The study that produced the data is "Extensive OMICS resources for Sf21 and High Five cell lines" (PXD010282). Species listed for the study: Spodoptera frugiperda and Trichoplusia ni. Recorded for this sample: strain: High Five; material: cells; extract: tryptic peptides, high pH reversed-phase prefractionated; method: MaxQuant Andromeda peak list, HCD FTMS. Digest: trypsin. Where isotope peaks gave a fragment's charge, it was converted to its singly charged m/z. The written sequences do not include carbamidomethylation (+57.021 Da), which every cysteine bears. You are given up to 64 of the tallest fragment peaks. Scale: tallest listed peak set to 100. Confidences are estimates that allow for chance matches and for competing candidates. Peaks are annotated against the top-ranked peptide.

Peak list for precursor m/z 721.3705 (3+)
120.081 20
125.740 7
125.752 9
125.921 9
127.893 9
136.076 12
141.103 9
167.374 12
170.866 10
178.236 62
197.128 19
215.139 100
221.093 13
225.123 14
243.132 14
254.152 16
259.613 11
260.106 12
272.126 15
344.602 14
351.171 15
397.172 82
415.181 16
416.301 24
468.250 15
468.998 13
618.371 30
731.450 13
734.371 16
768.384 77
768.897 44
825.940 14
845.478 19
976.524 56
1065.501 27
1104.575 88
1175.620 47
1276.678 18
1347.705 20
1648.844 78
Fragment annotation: [(416.30, "y3 +LRK"), (731.45, "y6 +ISD"), (845.48, "y7 +N"), (976.52, "y8 +M"), (1104.58, "y9 +Q"), (1175.62, "y10 +A"), (1276.68, "y11 +T"), (1347.71, "y12 +A"), (768.38, "y14 2+ +GM"), (1648.84, "y15 +L"), (243.13, "b2 +EL"), (415.18, "b4 +GD"), (225.12, "b2-H2O"), (397.17, "b4-H2O"), (215.14, "a2"), (260.11, "internal QM"), (272.13, "internal GDV")]
Best hit: ELGDVLGMATAQMNISDLRK
Confidence: 99%
Precursor mass error: +1.2 ppm; Matched intensity: 63%; Cleavages seen: 12 of 19; Species: Trichoplusia ni; Measured neutral mass: 2161.090 Da; Order not shown by the fragments: E1-L2, G3-D4, G7-M8, I15-D17, L18-K20